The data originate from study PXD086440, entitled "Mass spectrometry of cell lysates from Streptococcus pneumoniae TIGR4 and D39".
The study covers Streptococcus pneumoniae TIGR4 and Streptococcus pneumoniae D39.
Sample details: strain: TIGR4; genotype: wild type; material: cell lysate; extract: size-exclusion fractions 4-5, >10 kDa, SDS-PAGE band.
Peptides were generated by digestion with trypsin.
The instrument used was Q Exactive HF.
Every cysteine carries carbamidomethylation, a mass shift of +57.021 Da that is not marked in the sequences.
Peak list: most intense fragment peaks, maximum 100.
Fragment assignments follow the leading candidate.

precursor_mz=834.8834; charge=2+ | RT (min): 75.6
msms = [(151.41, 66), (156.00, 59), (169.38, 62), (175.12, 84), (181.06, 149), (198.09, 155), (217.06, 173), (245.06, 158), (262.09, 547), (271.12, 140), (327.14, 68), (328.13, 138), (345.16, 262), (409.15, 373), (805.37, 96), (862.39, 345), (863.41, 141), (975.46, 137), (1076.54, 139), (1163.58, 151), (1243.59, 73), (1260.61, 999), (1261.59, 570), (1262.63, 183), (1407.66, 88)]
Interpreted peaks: 175.12 y1 | 805.37 y6 | 862.39 y7 | 975.46 y8 | 1076.54 y9 | 1163.58 y10 | 1260.61 y11 | 1407.66 y12 | 262.09 b2 | 409.15 b3 | 1243.59 y11-NH3 | 198.09 b2-CH4SO | 245.06 b2-NH3 | 345.16 b3-CH4SO
Leading candidate: M[Oxidation]NFPSTLGGNWSWR [near certain, 99%]
Modified residues: oxidation on M1 | Error: +0.5 ppm | Cleavages seen: 8 of 13 | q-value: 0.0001 | From protein: 4-alpha-glucanotransferase (malQ, P0A3Q0) | Protein positions: 459-472 | Species: Streptococcus pneumoniae | Precursor neutral mass: 1667.752 Da